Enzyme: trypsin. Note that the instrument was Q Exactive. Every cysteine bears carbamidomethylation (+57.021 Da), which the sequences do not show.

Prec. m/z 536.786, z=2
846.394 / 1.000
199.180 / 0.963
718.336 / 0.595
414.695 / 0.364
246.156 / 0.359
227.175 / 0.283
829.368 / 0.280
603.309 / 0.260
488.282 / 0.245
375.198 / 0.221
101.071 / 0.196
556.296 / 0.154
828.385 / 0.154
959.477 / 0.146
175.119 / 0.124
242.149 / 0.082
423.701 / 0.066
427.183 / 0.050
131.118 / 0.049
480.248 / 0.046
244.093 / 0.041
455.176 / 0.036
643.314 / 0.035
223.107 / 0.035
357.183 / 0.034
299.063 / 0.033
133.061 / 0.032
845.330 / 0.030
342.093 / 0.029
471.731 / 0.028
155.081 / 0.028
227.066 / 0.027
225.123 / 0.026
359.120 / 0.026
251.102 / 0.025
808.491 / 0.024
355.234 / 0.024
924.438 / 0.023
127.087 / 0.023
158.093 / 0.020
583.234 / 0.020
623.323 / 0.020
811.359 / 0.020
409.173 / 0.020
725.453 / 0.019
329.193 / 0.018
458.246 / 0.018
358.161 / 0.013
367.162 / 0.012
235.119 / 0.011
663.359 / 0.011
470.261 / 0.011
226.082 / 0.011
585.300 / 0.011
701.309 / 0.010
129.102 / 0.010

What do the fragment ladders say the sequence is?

A neutral mass of 1071.557 Da follows from the precursor at m/z 536.786 with charge 2+.

y series | from C-terminus | start H2O + H+ (19.018):
y1 175.119: +156.101 = R
y2 246.156: +71.037 = A
y3 375.198: +129.042 = E
y4 488.282: +113.084 = L/I
y5 603.309: +115.027 = D
y6 718.336: +115.027 = D
y7 846.394: +128.058 = Q
y8 959.477: +113.083 = L/I
From: last y ion; to: whole peptide (MH+); difference: 113.09 = L/I

b ions read from the N-terminal end; the starting point is a proton (1.007):
b2 227.175: +226.168 = tentatively L/I + L/I
b3 355.234: +128.059 = Q
b4 470.261: +115.027 = D

Matched to LLQDDLEAR, 1071.556 Da calc. The ladders do not distinguish L from I.

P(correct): 0.99
Identified fragments:
* 175.119 = y(1) +R
* 246.156 = y(2) +A
* 375.198 = y(3) +E
* 488.282 = y(4) +L
* 603.309 = y(5) +D
* 718.336 = y(6) +D
* 846.394 = y(7) +Q
* 423.701 = y(7)++
* 959.477 = y(8) +L
* 480.248 = y(8)++
* 227.175 = b(2) +LL
* 355.234 = b(3) +Q
* 470.261 = b(4) +D
* 158.093 = y(1)-NH3
* 357.183 = y(3)-H2O
* 585.300 = y(5)-H2O
* 701.309 = y(6)-NH3
* 828.385 = y(7)-H2O
* 829.368 = y(7)-NH3
* 414.695 = y(7)-H2O++
* 471.731 = y(8)-NH3++
* 199.180 = a(2)
* 242.149 = LQ internal
* 244.093 = QD internal
* 358.161 = DLE internal
* 359.120 = QDD internal
* 101.071 = imm. Q